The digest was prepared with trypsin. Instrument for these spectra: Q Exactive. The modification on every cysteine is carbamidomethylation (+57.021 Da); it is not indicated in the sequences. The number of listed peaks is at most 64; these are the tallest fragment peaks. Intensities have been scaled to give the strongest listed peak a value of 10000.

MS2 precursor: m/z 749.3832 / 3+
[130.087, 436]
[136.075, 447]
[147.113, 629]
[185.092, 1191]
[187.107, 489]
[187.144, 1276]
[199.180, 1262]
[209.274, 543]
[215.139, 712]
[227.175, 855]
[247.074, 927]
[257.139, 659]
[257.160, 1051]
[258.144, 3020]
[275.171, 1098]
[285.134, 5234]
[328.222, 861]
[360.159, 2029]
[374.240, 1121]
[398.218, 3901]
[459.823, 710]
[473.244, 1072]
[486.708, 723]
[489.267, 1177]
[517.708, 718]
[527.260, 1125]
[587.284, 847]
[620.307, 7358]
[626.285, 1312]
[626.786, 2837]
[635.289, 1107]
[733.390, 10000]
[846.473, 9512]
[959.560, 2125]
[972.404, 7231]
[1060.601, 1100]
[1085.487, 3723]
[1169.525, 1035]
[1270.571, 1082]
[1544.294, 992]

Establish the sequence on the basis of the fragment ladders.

The precursor at m/z 749.3832, charge 3+, has a neutral mass of 2245.128 Da.

Here is the y series, read from the C-terminus and starting from water plus a proton (19.018):
y1 147.113: +128.095 = K
y2 275.171: +128.058 = Q
y3 374.240: +99.069 = V
y4 489.267: +115.027 = D
y5 620.307: +131.040 = M
y6 733.390: +113.083 = L/I
y7 846.473: +113.083 = L/I
y8 959.560: +113.087 = L/I
y9 1060.601: +101.041 = T
The last y ion falls 1185.53 short of MH+, which corresponds to a gap, left open

Stepping through the b ions from the N-terminus, beginning from a proton (1.007):
b2 285.134: +284.127 = a mass that would fit F + H
b3 398.218: +113.084 = L/I
b4 527.260: +129.042 = E
b ion 972.404: +445.144 = a gap, left open
b ion 1085.487: +113.083 = L/I

Joining the ladders at b 1085.487 and y 1060.601: 101.05 = T

Combined: (284.127 Da)LE(445.144 Da)LTTLLLMDVQK. These steps give only the mass of each gap. Leu and Ile weigh the same, so both are written L.

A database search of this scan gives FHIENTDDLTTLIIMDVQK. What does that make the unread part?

284.127 = FH (calculated 284.127)
445.144 = NTDD (calculated 445.144)
The whole peptide comes to 2245.130 Da, against 2245.128 measured.

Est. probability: 99%
Marked peaks: y6 = 733.390; y7 = 846.473; y5 = 620.307; b8 = 972.404; b2 = 285.134; b3 = 398.218; b9 = 1085.487; y2-NH3 = 258.144; y8 = 959.560; int. IMD = 360.159; int. LT-CO = 187.144; int. LI-CO = 199.180; y4 = 489.267; b4 = 527.260; y3 = 374.240; b11-H2O(2+) = 635.289; y9 = 1060.601; y2 = 275.171; int. IIMD = 473.244; y2-H2O = 257.160; int. MD = 247.074; int. TLI = 328.222; int. LI = 227.175; b8(2+) = 486.708; int. LT = 215.139; a2 = 257.139; y1 = 147.113; y1-NH3 = 130.087